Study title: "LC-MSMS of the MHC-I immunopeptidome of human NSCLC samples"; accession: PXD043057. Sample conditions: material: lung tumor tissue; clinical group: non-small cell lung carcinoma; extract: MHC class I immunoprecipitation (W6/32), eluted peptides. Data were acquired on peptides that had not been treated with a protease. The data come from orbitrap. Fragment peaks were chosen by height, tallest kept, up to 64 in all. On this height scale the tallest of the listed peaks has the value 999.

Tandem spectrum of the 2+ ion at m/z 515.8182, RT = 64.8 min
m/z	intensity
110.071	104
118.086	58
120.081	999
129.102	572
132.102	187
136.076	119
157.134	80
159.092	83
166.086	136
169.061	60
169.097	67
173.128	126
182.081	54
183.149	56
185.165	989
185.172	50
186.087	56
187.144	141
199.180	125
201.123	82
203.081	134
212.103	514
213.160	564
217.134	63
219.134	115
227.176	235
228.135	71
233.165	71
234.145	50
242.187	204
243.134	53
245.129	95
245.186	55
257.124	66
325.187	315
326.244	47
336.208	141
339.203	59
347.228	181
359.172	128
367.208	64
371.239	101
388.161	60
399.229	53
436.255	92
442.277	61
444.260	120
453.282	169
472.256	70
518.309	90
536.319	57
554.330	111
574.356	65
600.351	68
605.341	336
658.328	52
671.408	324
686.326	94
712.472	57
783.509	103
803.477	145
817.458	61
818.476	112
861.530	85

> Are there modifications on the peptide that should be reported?
No modification to report.

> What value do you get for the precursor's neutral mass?
Take the m/z, subtract 1.00728, multiply what remains by 2, and you get 1029.622 Da.

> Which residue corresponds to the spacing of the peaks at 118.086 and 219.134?
Observed difference: 101.048. Matching residue: threonine (T). Residue mass: 101.048.

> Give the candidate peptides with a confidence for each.
VLFPNLKTV (confidence 99%)

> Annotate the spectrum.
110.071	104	n/a
118.086	58	y1
120.081	999	Imm-F
129.102	572	n/a
132.102	187	n/a
136.076	119	n/a
157.134	80	n/a
159.092	83	n/a
166.086	136	n/a
169.061	60	n/a
169.097	67	n/a
173.128	126	n/a
182.081	54	n/a
183.149	56	n/a
185.165	989	a2
185.172	50	n/a
186.087	56	n/a
187.144	141	n/a
199.180	125	n/a
201.123	82	y2-H2O
203.081	134	n/a
212.103	514	n/a
213.160	564	b2
217.134	63	n/a
219.134	115	y2
227.176	235	n/a
228.135	71	n/a
233.165	71	n/a
234.145	50	n/a
242.187	204	n/a
243.134	53	n/a
245.129	95	n/a
245.186	55	n/a
257.124	66	n/a
325.187	315	internal PNL
326.244	47	n/a
336.208	141	y6^2
339.203	59	n/a
347.228	181	y3
359.172	128	internal FPN
367.208	64	n/a
371.239	101	n/a
388.161	60	n/a
399.229	53	n/a
436.255	92	n/a
442.277	61	n/a
444.260	120	n/a
453.282	169	internal PNLK
472.256	70	internal LFPN
518.309	90	n/a
536.319	57	n/a
554.330	111	internal PNLKT
574.356	65	y5
600.351	68	n/a
605.341	336	n/a
658.328	52	n/a
671.408	324	y6
686.326	94	n/a
712.472	57	n/a
783.509	103	n/a
803.477	145	n/a
817.458	61	n/a
818.476	112	y7
861.530	85	n/a

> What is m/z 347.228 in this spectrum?
You are looking at y3 at m/z 347.228, which corresponds to the last 3 residues (KTV), charge 1+.

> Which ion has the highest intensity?
The signal at m/z 120.081 is annotated Imm-F: the immonium ion of phenylalanine.

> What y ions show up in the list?
y1, y2, y3, y5, y6 and y7.